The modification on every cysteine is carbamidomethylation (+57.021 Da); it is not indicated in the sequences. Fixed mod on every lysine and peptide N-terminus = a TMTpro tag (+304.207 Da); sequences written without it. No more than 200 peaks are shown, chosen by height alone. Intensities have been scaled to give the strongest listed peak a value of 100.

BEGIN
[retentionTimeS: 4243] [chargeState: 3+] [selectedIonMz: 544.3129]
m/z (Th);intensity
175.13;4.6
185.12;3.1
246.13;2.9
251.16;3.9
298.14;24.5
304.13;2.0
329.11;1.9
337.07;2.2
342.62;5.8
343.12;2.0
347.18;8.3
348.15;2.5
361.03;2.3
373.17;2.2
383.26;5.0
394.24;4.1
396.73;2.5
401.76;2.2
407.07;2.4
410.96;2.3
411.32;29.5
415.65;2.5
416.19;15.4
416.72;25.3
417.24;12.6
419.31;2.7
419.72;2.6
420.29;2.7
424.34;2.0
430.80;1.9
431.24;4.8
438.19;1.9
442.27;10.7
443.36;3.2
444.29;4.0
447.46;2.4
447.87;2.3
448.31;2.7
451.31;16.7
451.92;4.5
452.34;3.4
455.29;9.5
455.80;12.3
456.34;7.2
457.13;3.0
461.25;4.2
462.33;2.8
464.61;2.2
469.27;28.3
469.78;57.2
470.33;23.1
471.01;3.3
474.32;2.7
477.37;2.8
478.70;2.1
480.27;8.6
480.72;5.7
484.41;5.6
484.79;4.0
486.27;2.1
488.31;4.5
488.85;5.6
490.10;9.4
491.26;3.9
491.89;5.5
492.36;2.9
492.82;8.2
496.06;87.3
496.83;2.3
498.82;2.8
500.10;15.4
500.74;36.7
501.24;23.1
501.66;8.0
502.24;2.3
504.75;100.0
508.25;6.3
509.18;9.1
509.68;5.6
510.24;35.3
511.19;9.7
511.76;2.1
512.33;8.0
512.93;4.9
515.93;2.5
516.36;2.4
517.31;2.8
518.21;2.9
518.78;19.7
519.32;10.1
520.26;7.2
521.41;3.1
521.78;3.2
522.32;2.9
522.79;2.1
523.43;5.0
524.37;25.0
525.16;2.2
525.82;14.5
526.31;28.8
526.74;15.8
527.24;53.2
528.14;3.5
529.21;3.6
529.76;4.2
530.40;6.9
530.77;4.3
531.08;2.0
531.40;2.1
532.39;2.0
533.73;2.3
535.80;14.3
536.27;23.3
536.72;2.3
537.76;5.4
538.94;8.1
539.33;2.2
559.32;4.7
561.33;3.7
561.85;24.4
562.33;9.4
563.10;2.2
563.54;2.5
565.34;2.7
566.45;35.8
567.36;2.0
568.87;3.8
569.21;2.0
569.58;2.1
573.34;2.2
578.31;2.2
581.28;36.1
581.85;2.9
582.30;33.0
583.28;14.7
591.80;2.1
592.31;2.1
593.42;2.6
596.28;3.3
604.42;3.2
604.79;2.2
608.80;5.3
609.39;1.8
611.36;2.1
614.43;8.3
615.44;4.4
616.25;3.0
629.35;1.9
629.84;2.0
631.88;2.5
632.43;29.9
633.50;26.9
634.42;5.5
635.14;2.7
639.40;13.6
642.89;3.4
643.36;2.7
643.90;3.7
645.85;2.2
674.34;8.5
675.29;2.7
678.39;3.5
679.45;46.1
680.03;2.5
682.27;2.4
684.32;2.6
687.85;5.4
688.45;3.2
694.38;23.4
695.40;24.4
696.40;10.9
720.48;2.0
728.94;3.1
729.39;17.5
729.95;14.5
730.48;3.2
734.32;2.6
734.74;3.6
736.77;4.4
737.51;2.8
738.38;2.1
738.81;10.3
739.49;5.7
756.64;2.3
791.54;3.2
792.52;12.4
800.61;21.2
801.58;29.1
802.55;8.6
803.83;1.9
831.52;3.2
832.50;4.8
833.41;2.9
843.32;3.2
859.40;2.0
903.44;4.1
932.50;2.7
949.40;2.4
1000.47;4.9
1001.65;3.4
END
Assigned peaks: [(175.13, "y1 +R"), (347.18, "y3 +GD"), (510.24, "y4 +Y"), (581.28, "y5 +A"), (694.38, "y6 +L"), (416.19, "y7^2 +H"), (500.74, "y9^2 +PA"), (519.32, "b2 +LT"), (632.43, "b3 +I"), (800.61, "b5 +PA"), (469.78, "b6^2 +H"), (526.31, "b7^2 +L"), (561.85, "b8^2 +A"), (501.24, "b2-H2O"), (614.43, "b3-H2O"), (729.39, "b4 or b11^2"), (511.19, "y4 13C"), (615.44, "b3-H2O 13C")]
Best match: LTIPAHLAYGDR [confident, 99%]
Mods: only the fixed ones
Formula: C68[13C]7H120N18[15N]2O20
Precursor mass error: +0.3 ppm
Share of listed intensity explained: 22%
Cleavages seen: 8 of 11
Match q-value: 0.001
Source protein: Peptidyl-prolyl cis-trans isomerase (KY5_1440c, A0A291Q4K1)
Organism: Streptomyces formicae
Measured neutral mass: 1629.917 Da
Residues whose order the peaks leave open: L1-T2, P4-A5, G10-D11

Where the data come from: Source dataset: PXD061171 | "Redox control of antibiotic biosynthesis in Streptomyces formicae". Organism of origin: Streptomyces formicae. Experimental condition: material: whole-cell biomass; medium: SFM agar; time: 5 days growth. Proteins were subjected to digestion with trypsin. Spectra were recorded on Orbitrap Eclipse using CID fragmentation. The fragment scans are low resolution (about ±0.5 m/z).